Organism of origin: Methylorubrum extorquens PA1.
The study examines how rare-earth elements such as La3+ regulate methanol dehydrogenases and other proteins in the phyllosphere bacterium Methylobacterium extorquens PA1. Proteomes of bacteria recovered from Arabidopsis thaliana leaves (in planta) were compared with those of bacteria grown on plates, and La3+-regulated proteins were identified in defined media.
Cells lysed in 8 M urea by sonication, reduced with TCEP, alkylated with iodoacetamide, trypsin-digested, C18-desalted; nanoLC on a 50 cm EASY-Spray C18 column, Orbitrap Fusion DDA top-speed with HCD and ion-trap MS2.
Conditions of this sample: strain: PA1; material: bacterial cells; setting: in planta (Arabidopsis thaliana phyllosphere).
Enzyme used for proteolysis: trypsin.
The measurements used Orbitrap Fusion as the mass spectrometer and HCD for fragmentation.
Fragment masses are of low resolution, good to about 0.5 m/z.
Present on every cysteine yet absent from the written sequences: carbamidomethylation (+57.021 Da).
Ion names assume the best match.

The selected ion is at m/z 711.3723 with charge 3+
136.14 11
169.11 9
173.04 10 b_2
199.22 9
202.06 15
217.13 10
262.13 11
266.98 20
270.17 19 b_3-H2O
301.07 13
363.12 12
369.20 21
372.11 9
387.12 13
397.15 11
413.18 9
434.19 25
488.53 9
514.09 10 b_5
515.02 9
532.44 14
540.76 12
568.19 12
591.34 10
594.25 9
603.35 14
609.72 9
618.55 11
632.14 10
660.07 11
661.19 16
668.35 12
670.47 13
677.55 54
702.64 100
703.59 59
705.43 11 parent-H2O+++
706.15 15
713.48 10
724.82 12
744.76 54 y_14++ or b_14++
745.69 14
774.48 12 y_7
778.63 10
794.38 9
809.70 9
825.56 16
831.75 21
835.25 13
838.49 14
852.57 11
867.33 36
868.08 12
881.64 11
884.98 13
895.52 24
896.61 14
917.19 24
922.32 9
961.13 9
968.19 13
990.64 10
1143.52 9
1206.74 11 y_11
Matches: {"ATDILMPALSPTM[Oxidation]EEGKLAK": "good"}
Modifications: oxidation on M13
Formula: C92H158N22O31S2
Calculated monoisotopic mass: 2131.0905 Da
Error: +2.2 ppm
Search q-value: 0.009
Neutral mass: 2131.095 Da
Residues whose order the peaks leave open: A1-T2, D3-L5, M6-L9, S10-M13, E14-K20